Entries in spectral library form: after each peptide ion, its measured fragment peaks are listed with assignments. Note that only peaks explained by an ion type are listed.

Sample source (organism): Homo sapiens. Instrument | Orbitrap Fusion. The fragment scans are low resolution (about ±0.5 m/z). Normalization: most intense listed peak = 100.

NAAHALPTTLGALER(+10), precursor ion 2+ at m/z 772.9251
<peaks>
185.1 = 12 <y1>
186.1 = 8 <b2>
257.1 = 6 <b3>
366.2 = 10 <a4>
377.2 = 4 <b4-NH3>
394.2 = 19 <b4>
395.2 = 4 <b4 13C>
437.2 = 10 <a5>
448.3 = 6 <b5-NH3>
465.2 = 30 <b5>
466.2 = 6 <b5 13C>
550.4 = 5 <a6>
555.3 = 4 <y5>
561.3 = 3 <b6-NH3>
578.3 = 14 <b6>
579.2 = 5 <b6 13C>
769.5 = 3 <y7>
870.5 = 3 <y8>
949.6 = 6 <y9-H2O>
967.6 = 100 <y9>
968.5 = 40 <y9 13C>
990.6 = 6 <b10>
1080.7 = 35 <y10>
1081.6 = 19 <y10 13C>
1118.6 = 4 <b12>
1151.7 = 46 <y11>
1152.7 = 21 <y11 13C>
1288.7 = 11 <y12>
1289.8 = 8 <y12 13C>
1359.7 = 3 <y13>
1360.7 = 3 <b14>
</peaks>
Reliability: near certain